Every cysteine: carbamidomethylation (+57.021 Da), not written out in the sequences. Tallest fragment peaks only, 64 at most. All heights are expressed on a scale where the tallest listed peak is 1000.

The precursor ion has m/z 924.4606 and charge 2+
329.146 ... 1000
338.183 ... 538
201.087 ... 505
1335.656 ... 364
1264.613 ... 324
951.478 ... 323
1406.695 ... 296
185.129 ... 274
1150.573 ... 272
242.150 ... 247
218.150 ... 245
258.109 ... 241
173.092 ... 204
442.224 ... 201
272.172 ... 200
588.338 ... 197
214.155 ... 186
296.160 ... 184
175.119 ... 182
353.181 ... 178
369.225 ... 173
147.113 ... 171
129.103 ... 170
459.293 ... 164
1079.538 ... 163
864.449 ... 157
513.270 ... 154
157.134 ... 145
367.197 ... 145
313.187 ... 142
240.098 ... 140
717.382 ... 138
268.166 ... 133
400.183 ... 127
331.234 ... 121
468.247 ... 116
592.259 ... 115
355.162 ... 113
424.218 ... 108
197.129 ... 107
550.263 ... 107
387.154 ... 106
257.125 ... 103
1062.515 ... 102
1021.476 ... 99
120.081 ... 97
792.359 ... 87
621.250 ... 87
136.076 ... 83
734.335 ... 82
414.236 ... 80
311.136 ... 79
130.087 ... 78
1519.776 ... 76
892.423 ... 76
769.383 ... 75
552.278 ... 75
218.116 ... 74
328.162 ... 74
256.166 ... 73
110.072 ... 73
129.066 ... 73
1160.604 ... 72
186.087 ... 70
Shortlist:
1. AEQLAANAQSFEEQIAK (0.99)
Mods: none | Elemental formula: C79H126N22O29 | Calculated mass: 1846.9061 Da | Mass error: +0.3 ppm | Matched intensity: 67% | Bonds covered: 15 of 16 | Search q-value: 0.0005 | Stretches of unproven order: A1-E2
Interpreted peaks:
147.113 y1
218.150 y2
331.234 y3
459.293 y4
588.338 y5
717.382 y6
864.449 y7
951.478 y8
1079.538 y9
1150.573 y10
1264.613 y11
1335.656 y12
1406.695 y13
1519.776 y14
201.087 b2
329.146 b3
513.270 b5
769.383 b8
129.103 y1-H2O
130.087 y1-NH3
1062.515 y9-NH3
311.136 b3-H2O
424.218 b4-H2O
173.092 a2
157.134 LA-CO internal
185.129 LA internal
186.087 AN internal
214.155 QL-CO internal
240.098 EQ-H2O internal
242.150 QL internal
256.166 LAA internal
257.125 AAN internal
258.109 EQ internal
313.187 QLA internal
328.162 AANA internal
387.154 EEQ internal
120.081 imm(F)

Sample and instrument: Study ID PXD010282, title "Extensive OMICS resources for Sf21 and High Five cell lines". The study covers Spodoptera frugiperda and Trichoplusia ni. Experimental condition: strain: Sf21; material: cells; extract: tryptic peptides, high pH reversed-phase prefractionated; method: MaxQuant Andromeda peak list, HCD FTMS. The proteins were cleaved with trypsin. Peaks come from MaxQuant's processed lists, in which most multiply charged fragments are given as 1+.